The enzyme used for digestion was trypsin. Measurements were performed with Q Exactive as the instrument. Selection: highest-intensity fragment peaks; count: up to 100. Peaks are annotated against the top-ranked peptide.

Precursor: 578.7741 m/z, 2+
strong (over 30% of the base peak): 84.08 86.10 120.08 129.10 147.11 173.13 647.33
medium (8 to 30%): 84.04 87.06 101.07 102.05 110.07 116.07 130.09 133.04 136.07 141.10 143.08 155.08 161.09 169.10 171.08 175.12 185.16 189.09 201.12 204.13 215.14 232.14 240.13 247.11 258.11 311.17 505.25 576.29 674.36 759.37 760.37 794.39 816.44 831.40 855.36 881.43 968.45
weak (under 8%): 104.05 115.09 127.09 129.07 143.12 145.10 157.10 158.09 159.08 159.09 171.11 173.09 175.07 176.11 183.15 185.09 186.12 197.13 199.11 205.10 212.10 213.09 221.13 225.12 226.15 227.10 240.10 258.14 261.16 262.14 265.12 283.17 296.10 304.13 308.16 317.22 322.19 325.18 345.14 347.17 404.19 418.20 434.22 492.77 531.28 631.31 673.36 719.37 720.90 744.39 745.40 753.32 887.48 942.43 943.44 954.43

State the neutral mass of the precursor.
1155.534 Da, calculated as (m/z − 1.00728) × 2.

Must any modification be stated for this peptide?
No modification to report.

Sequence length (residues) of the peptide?
It contains 11 residues.

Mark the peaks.
y(1)+	175.12
y(3)+	434.22
y(4)+	505.25
y(5)+	576.29
y(6)+	647.33
y(7)+	794.39
y(8)+	881.43
y(9)+	968.45
b(2)+	189.09
y(1)-NH3+	158.09
b(2)-H2O+	171.08
b(3)-H2O+	258.11
b(4)-H2O+	345.14
a(2)+	161.09
imm Q-NH3	84.04
imm Q	101.07
imm M	104.05
imm F	120.08

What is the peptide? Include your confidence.
- TSSSFAAAMQR, probability 0.99

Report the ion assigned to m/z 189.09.
The ion observed at m/z 189.09 is b(2)+. It represents the first 2 residues (TS), charge 1+.

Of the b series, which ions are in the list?
b2.

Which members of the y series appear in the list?
y1, y3, y4, y5, y6, y7, y8 and y9.

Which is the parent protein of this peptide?
Multifunctional protein CAD (CAD, A0A671UBA5), residues 1993 to 2003.